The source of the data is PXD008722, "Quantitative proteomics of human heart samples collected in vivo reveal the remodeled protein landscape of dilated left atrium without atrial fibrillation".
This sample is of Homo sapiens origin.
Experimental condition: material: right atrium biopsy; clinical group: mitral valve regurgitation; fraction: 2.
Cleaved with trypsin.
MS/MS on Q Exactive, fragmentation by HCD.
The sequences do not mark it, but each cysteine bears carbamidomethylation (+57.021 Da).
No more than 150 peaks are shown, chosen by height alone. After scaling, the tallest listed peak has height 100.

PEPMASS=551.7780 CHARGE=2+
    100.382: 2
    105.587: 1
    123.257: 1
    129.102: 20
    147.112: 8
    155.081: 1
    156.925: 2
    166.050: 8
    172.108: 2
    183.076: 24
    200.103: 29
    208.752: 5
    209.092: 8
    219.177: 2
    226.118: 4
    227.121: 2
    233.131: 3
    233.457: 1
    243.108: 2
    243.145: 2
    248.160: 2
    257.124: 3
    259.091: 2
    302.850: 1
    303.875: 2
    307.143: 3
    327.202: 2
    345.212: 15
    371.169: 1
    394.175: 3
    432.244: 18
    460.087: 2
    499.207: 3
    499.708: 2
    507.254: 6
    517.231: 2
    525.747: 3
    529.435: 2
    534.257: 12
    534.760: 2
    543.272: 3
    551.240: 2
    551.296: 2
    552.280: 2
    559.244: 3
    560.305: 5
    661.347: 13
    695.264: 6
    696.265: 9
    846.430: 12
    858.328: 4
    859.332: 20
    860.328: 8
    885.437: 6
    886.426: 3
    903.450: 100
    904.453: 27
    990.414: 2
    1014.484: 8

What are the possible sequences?
AQGGQTQSPTK
How sure: secure

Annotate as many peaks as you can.
129.102  y1-H2O
147.112  y1
172.108  a2
183.076  b2-NH3
200.103  b2
243.108  internal QGG
248.160  y2
257.124  b3
327.202  y3-H2O
345.212  y3
371.169  internal QGGQ
432.244  y4
507.254  y10-H2O²⁺
560.305  y5
661.347  y6
846.430  y8
885.437  y9-H2O
886.426  y9-NH3
903.450  y9
904.453  y9 13C
1014.484  y10-NH3

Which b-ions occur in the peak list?
b2 and b3.

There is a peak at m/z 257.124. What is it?
m/z 257.124 represents b3, namely the first 3 residues (AQG), charge 1+.

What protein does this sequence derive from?
Adenylyl cyclase-associated protein 2 (CAP2, P40123), residues 294 to 304.